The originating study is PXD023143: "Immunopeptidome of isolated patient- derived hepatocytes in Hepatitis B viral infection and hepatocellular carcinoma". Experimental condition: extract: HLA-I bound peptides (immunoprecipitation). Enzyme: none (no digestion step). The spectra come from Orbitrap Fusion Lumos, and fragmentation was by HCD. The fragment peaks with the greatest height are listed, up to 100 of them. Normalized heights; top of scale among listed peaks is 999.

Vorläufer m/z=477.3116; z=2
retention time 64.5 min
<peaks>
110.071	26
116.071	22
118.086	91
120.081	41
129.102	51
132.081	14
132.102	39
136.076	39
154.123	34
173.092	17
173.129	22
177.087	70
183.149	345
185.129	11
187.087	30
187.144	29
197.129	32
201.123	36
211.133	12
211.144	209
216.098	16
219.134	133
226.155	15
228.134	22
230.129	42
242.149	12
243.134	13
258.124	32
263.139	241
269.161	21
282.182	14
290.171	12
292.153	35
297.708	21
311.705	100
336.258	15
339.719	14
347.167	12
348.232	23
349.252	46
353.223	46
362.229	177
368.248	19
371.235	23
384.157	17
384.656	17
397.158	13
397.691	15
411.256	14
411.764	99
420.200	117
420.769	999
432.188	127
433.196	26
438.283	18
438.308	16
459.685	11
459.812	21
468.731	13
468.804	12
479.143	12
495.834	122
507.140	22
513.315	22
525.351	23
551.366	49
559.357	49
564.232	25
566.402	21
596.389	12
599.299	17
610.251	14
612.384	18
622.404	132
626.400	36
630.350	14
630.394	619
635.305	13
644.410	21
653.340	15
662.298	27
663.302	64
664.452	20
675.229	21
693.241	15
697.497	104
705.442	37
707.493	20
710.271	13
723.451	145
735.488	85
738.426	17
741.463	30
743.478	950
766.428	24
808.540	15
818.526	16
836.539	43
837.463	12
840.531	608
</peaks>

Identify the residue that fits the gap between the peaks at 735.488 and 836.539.
The match is threonine (T): gap 101.051, residue mass 101.048.

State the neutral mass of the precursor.
Result 952.609 Da; calc: (m/z − 1.00728) × 2.

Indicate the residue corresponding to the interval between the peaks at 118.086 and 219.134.
The distance between the peaks is 101.048, which fits the residue mass of threonine (T), 101.048.

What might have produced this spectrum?
LPLARIATV
Estimated confidence: 0.99

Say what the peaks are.
118.09  y1 +V
219.13  y2 +T
290.17  y3 +A
559.36  y5 +RI
630.39  y6 +A
743.48  y7 +L
840.53  y8 +P
420.77  y8++
211.14  b2 +LP
551.37  b5 +LAR
664.45  b6 +I
735.49  b7 +A
368.25  b7++
836.54  b8 +T
201.12  y2-H2O
612.38  y6-H2O
411.76  y8-H2O++
818.53  b8-H2O
183.15  a2
707.49  a7
808.54  a8
173.09  int. AT
185.13  int. LA
282.18  int. PLA
438.28  int. PLAR
622.40  int. PLARIA